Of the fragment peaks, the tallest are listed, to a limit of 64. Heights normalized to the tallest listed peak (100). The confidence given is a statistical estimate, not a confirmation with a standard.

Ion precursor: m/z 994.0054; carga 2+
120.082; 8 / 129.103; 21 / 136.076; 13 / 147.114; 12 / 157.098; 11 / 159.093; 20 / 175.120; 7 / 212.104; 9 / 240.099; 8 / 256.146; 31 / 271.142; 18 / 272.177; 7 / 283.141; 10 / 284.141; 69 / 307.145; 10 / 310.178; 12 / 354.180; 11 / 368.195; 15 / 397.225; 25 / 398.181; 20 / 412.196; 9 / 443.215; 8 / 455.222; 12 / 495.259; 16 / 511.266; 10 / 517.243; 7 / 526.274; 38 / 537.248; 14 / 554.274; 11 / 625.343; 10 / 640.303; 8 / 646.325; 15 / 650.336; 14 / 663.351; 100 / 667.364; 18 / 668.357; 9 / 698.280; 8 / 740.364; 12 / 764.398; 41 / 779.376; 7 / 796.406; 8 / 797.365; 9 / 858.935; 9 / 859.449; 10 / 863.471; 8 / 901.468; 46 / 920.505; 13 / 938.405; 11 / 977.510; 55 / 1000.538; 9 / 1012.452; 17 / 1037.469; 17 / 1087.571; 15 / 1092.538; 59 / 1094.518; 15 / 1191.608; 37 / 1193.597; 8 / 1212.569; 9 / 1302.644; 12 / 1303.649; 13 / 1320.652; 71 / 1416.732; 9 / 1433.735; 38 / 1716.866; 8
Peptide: GVNPWIEVDGGVTPANAYK
How sure: 99%
Could also be: none close
Modified residues: none
Chemical formula: C90H135N23O28
Mass error: +5.8 ppm
Matched intensity: 71%
Cleavages seen: 14 of 18
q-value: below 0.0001
Stretches of unproven order: G1-V2, P14-A15, N16-A17
Ions assigned: 147.114 = y1+; 310.178 = y2+; 495.259 = y4+; 663.351 = y6+; 764.398 = y7+; 863.471 = y8+; 977.510 = y10+; 1092.538 = y11+; 1191.608 = y12+; 1320.652 = y13+; 1433.735 = y14+; 1716.866 = y16+; 858.935 = y16++; 157.098 = b2+; 271.142 = b3+; 368.195 = b4+; 554.274 = b5+; 667.364 = b6+; 796.406 = b7+; 646.325 = y6-NH3+; 1302.644 = y13-H2O+; 537.248 = b5-NH3+; 650.336 = b6-NH3+; 779.376 = b7-NH3+; 129.103 = a2+; 212.104 = int. NP; 256.146 = int. PW-CO; 283.141 = int. PAN; 284.141 = int. PW; 354.180 = int. PANA; 397.225 = int. PWI; 511.266 = int. NPWI; 517.243 = int. PANAY; 740.364 = int. PWIEVD; 136.076 = immonium Y; 159.093 = immonium W; 1303.649 = y13-H2O+ 13C

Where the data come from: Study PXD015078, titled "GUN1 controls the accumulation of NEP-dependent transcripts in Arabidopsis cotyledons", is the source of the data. Taxonomy: Arabidopsis thaliana. Experimental condition: strain: Col-0; genotype: wild type; material: seedlings (cotyledons); treatment: lincomycin; time: 6 days after sowing; extract: soluble protein fraction. Enzyme used for proteolysis: trypsin. For these measurements the instrument was Q Exactive.